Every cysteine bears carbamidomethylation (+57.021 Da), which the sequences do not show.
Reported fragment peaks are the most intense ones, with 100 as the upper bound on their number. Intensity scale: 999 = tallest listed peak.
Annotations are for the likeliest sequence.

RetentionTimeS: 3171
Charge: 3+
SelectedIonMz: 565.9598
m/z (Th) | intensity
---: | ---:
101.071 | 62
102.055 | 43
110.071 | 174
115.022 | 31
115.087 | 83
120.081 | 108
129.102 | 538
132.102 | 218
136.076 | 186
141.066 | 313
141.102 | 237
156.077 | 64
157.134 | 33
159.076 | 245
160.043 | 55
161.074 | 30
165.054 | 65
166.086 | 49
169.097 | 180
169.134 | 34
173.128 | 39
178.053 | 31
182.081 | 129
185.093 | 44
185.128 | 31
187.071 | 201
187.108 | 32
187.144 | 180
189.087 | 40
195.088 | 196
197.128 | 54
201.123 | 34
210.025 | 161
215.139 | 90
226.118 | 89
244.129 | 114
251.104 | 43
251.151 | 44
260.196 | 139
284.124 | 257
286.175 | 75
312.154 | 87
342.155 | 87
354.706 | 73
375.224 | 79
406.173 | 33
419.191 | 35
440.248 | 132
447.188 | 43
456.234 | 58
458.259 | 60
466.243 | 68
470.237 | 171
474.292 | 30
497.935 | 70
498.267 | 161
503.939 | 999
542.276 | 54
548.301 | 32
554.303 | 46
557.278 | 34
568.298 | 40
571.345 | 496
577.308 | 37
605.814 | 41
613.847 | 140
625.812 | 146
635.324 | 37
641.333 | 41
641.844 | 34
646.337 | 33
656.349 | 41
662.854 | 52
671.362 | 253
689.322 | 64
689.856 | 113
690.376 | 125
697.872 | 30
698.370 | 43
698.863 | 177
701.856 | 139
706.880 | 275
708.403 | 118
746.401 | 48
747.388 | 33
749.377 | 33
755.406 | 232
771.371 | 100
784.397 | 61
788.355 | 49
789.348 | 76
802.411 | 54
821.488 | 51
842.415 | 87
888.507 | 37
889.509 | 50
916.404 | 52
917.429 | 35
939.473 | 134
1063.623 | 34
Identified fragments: y1+ (132.102), y2+ (260.196), y3+ (375.224), y4+ (474.292), y5+ (571.345), y5++ (286.175), y6+ (708.403), y6++ (354.706), y7+ (821.488), y9+ (1063.623), y10++ (613.847), y11++ (671.362), y12++ (706.880), y13++ (755.406), y13+++ (503.939), b2+ (187.071), b3+ (284.124), y11-NH3++ (662.854), y12-H2O++ (697.872), y12-NH3++ (698.370), y13-H2O++ (746.401), a2+ (159.076), internal-PVD (312.154), internal-PVDK (440.248), internal-PADY (447.188), internal-PADYNK (689.322), Imm-H (110.071), Imm-Y (136.076)
ID: ADPADYNKIHPVDKL
Estimated confidence: 99%
Mods: none; Formula: C76H118N20O24; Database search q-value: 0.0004; Protein match: Aconitate hydratase, mitochondrial (ACO2, Q99798); Location: 710-724; Organism: Homo sapiens; Order not shown by the fragments: A1-D2, N7-K8

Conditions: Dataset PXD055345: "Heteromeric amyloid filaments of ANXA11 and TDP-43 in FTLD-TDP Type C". Sample species: Homo sapiens. Experimental condition: material: prefrontal cortex, sarkosyl-insoluble filament extract; clinical group: FTLD-TDP type C; extract: sarkosyl-insoluble, chymotrypsin digest; fraction: 3. The peptides come from proteins digested with chymotrypsin. The peptide ions were fragmented by HCD; the mass spectrometer was Q Exactive Plus.